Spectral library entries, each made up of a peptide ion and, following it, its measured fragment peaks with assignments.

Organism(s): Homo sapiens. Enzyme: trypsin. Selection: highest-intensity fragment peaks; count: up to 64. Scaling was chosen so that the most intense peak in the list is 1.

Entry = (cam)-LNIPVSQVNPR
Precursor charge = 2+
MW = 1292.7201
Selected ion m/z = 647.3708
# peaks
(125.04, 0.01)
(198.13, 0.02)
(219.12, 0.01)
(224.10, 0.01)
(240.14, 0.08)
(264.13, 0.02)
(272.18, 0.02) <y2>
(285.13, 0.01)
(285.15, 0.32) <b2>
(285.17, 0.01)
(291.13, 0.01)
(353.22, 0.02)
(358.21, 0.01)
(369.19, 0.03) <y3-NH3>
(369.20, 0.01)
(370.24, 0.01) <a3>
(380.23, 0.02) <b3-H2O>
(386.22, 0.05) <y3>
(394.22, 0.02)
(398.24, 0.14) <b3>
(413.22, 0.01)
(422.50, 0.01)
(450.27, 0.02)
(484.64, 0.01)
(495.26, 0.01)
(502.22, 0.01)
(505.30, 0.02) <y9²⁺>
(523.22, 0.01)
(534.82, 0.01)
(547.62, 0.01)
(549.24, 0.01)
(594.36, 0.01) <b5>
(595.28, 0.01)
(613.34, 0.02) <y5>
(614.35, 0.01)
(625.33, 0.05) <internal PVSQVN>
(654.35, 0.02)
(665.34, 0.01)
(700.37, 0.09) <y6>
(701.36, 0.01)
(737.38, 0.01)
(792.09, 0.01)
(799.41, 0.01)
(799.45, 0.10) <y7>
(799.47, 0.01)
(800.44, 0.03)
(801.46, 0.01)
(817.42, 0.01)
(824.95, 0.01)
(852.43, 0.01)
(855.47, 0.01)
(873.51, 0.01)
(880.48, 0.01)
(891.50, 0.01) <b8-NH3>
(896.24, 0.01)
(896.50, 1.00) <y8>
(899.49, 0.01)
(986.55, 0.01)
(1009.59, 0.10) <y9>
(1010.58, 0.07)
(1079.63, 0.01)
(1123.62, 0.06) <y10>
(1134.59, 0.02)
(1136.59, 0.01)
How sure: 85%

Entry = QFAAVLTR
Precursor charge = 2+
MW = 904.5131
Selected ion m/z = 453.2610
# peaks
(200.14, 0.05)
(211.01, 0.05)
(226.12, 0.05)
(230.13, 0.07)
(231.12, 0.05)
(232.11, 0.07)
(235.11, 0.06)
(243.13, 0.05)
(248.14, 0.06) <a2>
(258.12, 0.09) <b2-H2O>
(259.14, 0.10) <y2-NH3>
(308.15, 0.06)
(330.15, 0.12) <b3-NH3>
(346.20, 0.05)
(359.18, 0.05)
(376.16, 0.13)
(381.22, 0.07)
(382.22, 0.08)
(383.22, 0.12)
(389.19, 0.06)
(389.25, 0.48) <y3>
(390.20, 0.06)
(392.19, 0.05)
(401.18, 0.06) <b4-NH3>
(408.20, 0.13)
(408.22, 0.18)
(409.23, 0.05)
(444.26, 0.30) <precursor-H2O²⁺>
(444.75, 0.08) <precursor-NH3²⁺>
(447.23, 0.05)
(464.26, 0.06)
(488.32, 0.58) <y4>
(495.23, 0.05)
(498.30, 0.06)
(499.27, 0.08) <b5-H2O>
(500.25, 0.05) <b5-NH3>
(507.30, 0.05)
(519.23, 0.06)
(519.26, 0.16)
(523.22, 0.07)
(528.25, 0.07)
(529.25, 0.23)
(537.27, 0.22)
(540.22, 0.08)
(546.27, 0.07)
(559.36, 0.64) <y5>
(574.33, 0.09)
(577.34, 0.25)
(578.33, 0.09)
(585.36, 0.05)
(612.38, 0.06) <y6-H2O>
(622.29, 0.21)
(630.40, 1.00) <y6>
(641.33, 0.10)
(642.34, 0.11)
(650.35, 0.52)
(678.36, 0.05)
(692.36, 0.19)
(693.37, 0.40)
(735.37, 0.17)
(749.43, 0.15)
(756.37, 0.09)
(757.36, 0.48)
(777.46, 0.18) <y7>
How sure: 90%

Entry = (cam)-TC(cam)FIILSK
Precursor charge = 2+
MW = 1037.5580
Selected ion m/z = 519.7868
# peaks
(257.20, 0.08)
(261.17, 0.07)
(268.17, 0.07)
(275.13, 0.07)
(284.07, 0.07)
(284.18, 0.08)
(291.11, 0.22) <a2>
(303.18, 0.07)
(308.10, 0.18)
(319.11, 0.08) <b2>
(323.16, 0.07)
(330.15, 0.23)
(330.18, 0.09)
(331.12, 0.10)
(347.23, 0.27) <y3>
(351.20, 0.09)
(362.68, 0.07)
(370.24, 0.07)
(374.24, 0.20) <internal FII>
(395.25, 0.08)
(421.15, 0.24)
(421.19, 0.12)
(425.76, 0.11)
(432.25, 0.07)
(439.26, 0.08)
(440.75, 0.08) <y7²⁺>
(442.80, 0.07)
(450.14, 0.07)
(459.20, 0.07)
(460.00, 0.07)
(460.31, 0.30) <y4>
(460.74, 0.14)
(466.17, 0.26) <b3>
(468.30, 0.29)
(469.95, 0.08)
(470.30, 0.07)
(472.27, 0.10)
(472.63, 0.09)
(481.25, 0.09)
(482.31, 0.07)
(483.88, 0.07)
(484.30, 0.11)
(484.64, 0.11)
(484.97, 0.07)
(489.19, 0.07)
(491.30, 0.07)
(498.35, 0.10)
(525.35, 0.07)
(533.26, 0.07)
(546.82, 0.31)
(547.33, 0.13)
(573.40, 0.22) <y5>
(579.26, 0.11) <b4>
(585.31, 0.07)
(587.86, 0.10)
(607.27, 0.08)
(639.44, 0.13)
(647.37, 0.07)
(652.91, 0.08)
(666.61, 0.07)
(704.80, 0.08)
(706.43, 0.08)
(720.46, 1.00) <y6>
(880.49, 0.20) <y7>
How sure: 85%